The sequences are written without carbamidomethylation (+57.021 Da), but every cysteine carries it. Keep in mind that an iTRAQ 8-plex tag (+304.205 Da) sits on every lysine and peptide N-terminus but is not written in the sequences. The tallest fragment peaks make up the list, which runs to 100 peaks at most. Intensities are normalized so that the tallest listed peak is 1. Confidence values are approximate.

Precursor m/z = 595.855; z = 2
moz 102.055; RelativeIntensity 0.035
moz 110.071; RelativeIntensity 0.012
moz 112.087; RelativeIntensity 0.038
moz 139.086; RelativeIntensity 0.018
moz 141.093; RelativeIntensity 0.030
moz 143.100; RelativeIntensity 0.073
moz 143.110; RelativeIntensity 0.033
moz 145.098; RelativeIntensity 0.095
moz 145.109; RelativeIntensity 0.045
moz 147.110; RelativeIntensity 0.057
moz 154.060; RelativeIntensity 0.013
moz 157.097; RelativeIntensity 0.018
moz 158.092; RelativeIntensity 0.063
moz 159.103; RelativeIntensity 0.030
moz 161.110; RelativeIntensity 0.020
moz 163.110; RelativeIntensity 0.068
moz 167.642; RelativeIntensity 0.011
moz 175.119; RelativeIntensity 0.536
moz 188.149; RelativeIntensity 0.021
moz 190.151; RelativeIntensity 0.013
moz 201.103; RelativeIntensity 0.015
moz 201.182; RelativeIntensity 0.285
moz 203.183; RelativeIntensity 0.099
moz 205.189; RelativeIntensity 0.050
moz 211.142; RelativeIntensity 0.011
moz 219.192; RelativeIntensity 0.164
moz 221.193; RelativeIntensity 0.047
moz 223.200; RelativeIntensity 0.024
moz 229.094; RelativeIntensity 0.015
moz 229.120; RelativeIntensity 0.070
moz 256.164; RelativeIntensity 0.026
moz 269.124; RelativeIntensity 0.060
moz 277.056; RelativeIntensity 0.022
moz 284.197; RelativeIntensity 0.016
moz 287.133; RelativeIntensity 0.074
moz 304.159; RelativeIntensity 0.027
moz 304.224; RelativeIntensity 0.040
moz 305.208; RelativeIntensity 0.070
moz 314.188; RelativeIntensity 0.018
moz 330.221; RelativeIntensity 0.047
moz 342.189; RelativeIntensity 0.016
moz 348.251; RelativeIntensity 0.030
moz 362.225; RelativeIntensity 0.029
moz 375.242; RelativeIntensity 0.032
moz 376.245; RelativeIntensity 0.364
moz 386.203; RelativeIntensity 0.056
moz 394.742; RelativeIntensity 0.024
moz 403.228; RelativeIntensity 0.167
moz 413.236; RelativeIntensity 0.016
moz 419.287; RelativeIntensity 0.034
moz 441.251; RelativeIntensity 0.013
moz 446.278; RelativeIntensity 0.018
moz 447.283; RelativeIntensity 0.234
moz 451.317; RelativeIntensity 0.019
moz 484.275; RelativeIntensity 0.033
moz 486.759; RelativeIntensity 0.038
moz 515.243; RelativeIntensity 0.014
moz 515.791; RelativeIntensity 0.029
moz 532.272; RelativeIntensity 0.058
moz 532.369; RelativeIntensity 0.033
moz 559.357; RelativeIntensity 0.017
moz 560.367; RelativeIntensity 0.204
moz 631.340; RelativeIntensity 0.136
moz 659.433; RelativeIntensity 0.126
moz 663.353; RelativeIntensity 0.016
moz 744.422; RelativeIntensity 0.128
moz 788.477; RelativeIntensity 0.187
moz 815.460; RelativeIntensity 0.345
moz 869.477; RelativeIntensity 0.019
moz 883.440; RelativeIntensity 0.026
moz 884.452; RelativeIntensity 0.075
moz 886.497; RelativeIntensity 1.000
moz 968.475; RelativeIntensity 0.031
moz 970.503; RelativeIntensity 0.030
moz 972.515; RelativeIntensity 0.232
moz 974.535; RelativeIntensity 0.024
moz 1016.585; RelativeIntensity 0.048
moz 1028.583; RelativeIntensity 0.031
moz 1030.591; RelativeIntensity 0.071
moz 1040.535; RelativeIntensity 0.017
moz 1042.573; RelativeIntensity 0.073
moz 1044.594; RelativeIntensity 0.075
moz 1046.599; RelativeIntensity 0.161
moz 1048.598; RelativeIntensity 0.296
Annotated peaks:
immonium E: 102.055
immonium R-NH3: 112.087
y1-NH3: 158.092
y1: 175.119
AIV internal: 284.197
y2-NH3: 287.133
y2: 304.159
cleaved tag: 305.208
a1: 348.251
b1: 376.245
y3-NH3: 386.203
y3: 403.228
AIVE internal: 413.236
a2: 419.287
b2: 447.283
y4-NH3: 515.243
y4: 532.272
a3: 532.369
b3: 560.367
y5: 631.340
b4: 659.433
y6: 744.422
b5: 788.477
y7: 815.460
b7: 1016.585
Peptide: AAIVEVER (prob. 0.99)
Mods: only the fixed ones | Monoisotopic mass: 1189.6973 Da | Share of listed intensity explained: 43% | Protein: Putative basement membrane-specific heparan sulfate proteoglycan core protein isoform X11 (C7M84_005268, A0A3R7SUV3) | Location: 985-992 | Precursor neutral mass: 1189.695 Da | Specificity: one end was not made by the enzyme

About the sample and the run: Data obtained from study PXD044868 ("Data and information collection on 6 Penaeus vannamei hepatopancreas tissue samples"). The sample was sourced from Penaeus vannamei. Sample conditions: material: hepatopancreas; treatment: white spot syndrome virus infection; time: 12 h post infection. For digestion, trypsin was used. Data were collected on Q Exactive HF.